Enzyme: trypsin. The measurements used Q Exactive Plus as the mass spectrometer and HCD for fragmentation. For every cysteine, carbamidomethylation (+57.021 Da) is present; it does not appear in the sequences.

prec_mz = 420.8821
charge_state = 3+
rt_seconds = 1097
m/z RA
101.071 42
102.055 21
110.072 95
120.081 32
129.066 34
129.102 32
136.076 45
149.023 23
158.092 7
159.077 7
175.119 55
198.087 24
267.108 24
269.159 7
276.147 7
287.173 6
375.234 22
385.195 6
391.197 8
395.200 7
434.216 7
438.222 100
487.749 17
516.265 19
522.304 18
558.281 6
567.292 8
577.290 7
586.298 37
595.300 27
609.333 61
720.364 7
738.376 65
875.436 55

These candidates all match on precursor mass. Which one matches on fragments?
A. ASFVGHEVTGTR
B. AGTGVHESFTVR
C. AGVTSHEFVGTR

AGTGVHESFTVR (B).

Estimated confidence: confident, 99%
Peak assignments: 438.22: y7²⁺; 110.07: immonium H; 738.38: y6; 609.33: y5; 175.12: y1; 875.44: y7; 101.07: a2; 586.30: y11-H2O²⁺; 129.07: b2; 120.08: immonium F; 595.30: y11²⁺; 267.11: internal HE; 375.23: y3; 102.06: immonium E; 516.27: y9²⁺; 522.30: y4; 487.75: y8²⁺; 395.20: internal TGVH; 158.09: y1-NH3; 720.36: y6-H2O; 159.08: internal GT; 558.28: y10-NH3²⁺